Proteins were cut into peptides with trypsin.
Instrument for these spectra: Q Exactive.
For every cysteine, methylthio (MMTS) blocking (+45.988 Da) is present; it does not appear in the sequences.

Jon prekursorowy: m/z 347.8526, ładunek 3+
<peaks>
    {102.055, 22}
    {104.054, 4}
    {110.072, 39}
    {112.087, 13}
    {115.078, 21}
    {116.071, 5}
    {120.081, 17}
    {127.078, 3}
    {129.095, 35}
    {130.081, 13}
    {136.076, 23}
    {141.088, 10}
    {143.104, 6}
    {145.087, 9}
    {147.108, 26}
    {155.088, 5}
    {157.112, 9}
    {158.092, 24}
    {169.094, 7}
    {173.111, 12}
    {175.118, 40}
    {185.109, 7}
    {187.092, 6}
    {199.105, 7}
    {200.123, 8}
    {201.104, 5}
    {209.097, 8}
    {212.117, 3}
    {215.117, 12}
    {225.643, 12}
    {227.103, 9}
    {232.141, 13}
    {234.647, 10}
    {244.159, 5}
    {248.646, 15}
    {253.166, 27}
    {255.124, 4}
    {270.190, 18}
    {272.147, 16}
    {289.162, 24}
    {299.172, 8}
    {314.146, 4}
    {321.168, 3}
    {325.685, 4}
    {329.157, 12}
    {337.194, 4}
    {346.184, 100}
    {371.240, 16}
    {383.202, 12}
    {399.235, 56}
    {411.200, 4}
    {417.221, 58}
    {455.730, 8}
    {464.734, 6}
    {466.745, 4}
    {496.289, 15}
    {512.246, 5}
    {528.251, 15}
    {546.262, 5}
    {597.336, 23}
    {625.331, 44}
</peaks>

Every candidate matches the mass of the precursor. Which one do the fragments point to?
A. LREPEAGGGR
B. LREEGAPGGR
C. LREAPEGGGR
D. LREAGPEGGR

Choice A (LREPEAGGGR).

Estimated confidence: 99%
Fragment annotation: immonium E (102.055), immonium R-NH3 (112.087), y3^2+ (145.087), y1-NH3 (158.092), y1 (175.118), b3^2+ (200.123), y2-NH3 (215.117), int EP (227.103), y2 (232.141), b4^2+ (248.646), b2-NH3 (253.166), b2 (270.190), y3 (289.162), y4-NH3 (329.157), y4 (346.184), a3 (371.240), int REP (383.202), b3 (399.235), y5 (417.221), y9-H2O^2+ (455.730), y9^2+ (464.734), b4 (496.289), int REPE (512.246), y6-H2O (528.251), y6 (546.262), a5 (597.336), b5 (625.331)